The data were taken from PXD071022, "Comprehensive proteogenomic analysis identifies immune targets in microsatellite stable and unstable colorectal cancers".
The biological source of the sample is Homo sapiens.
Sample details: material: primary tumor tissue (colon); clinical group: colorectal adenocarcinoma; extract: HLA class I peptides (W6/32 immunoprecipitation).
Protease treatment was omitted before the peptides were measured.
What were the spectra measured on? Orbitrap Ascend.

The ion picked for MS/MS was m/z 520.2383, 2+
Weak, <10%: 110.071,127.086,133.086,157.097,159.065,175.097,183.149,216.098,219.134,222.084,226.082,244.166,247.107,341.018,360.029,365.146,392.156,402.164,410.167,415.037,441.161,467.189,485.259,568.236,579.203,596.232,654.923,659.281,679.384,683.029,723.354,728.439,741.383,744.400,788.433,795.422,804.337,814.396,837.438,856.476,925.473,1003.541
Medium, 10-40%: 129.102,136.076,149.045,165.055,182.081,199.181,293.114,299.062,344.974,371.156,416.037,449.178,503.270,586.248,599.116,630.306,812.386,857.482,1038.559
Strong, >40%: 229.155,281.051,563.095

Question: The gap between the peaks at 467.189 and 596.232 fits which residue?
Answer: That is a gap of 129.043, so it matches glutamate (E) (residue mass 129.043).

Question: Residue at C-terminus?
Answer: That is leucine or isoleucine (L/I).

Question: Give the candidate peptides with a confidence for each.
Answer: (pyro)-QNPSGESQPL
Probability correct: 0.99

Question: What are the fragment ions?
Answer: [(229.16, "y2"), (449.18, "b5-H2O"), (630.31, "y6"), (568.24, "a6"), (596.23, "b6"), (467.19, "b5"), (226.08, "b2"), (410.17, "b4"), (392.16, "b4-H2O"), (814.40, "y8"), (579.20, "b6-NH3")]

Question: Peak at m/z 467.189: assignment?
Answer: m/z 467.189 is due to b5, that is, the first 5 residues (QNPSG), charge 1+.

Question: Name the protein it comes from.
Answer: Fibronectin (FN1, P02751), residues 1706 to 1715.

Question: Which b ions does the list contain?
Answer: b2, b4, b5 and b6.